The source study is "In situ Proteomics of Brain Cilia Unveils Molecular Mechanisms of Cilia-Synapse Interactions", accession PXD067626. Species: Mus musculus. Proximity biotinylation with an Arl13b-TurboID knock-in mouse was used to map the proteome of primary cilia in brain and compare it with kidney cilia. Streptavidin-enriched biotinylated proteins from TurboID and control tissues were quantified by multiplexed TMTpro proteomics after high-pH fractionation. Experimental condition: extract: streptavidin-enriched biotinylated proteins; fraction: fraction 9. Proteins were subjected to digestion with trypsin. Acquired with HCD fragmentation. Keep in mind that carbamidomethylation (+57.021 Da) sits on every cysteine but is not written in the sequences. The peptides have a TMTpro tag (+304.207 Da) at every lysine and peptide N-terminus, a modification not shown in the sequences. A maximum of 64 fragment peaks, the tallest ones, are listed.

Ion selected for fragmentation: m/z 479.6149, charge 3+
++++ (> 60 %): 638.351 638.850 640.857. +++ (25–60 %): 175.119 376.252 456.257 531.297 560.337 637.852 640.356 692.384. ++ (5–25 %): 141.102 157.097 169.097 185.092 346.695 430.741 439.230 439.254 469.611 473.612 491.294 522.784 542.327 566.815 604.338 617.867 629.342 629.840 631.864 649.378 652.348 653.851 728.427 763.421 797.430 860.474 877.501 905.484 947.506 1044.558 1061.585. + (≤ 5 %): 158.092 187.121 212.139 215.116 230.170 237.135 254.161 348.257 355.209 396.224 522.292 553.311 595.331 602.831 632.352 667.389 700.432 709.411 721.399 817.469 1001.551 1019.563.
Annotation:
175.119  y1
456.257  y4
709.411  y6
355.209  y6 2+
877.501  y8
439.254  y8 2+
1061.585  y10
531.297  y10 2+
376.252  b1
560.337  b3
728.427  b5
491.294  b7 2+
631.864  b10 2+
158.092  y1-NH3
439.230  y4-NH3
595.331  y5-NH3
692.384  y6-NH3
346.695  y6-NH3 2+
763.421  y7-NH3
860.474  y8-NH3
430.741  y8-NH3 2+
947.506  y9-NH3
1044.558  y10-NH3
522.292  y10-H2O 2+
522.784  y10-NH3 2+
542.327  b3-H2O
348.257  a1
700.432  a5
473.612  parent-H2O 3+
141.102  int PA-CO
157.097  int PS-CO
169.097  int PA
185.092  int PS
254.161  int PR
Proposed peptide: APSPAPRPPSR
P(correct): 0.99
Mods: only the fixed ones
Chemical formula: C57[13C]7H106N18[15N]2O17
Theoretical neutral mass: 1435.8220 Da
Mass error: +0.6 ppm
Bonds covered: 5 of 10
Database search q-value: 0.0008
Species: Mus musculus
Observed mass: 1435.823 Da
Residues the ladder does not order: P2-S3, P4-A5, P6-R7, P8-S10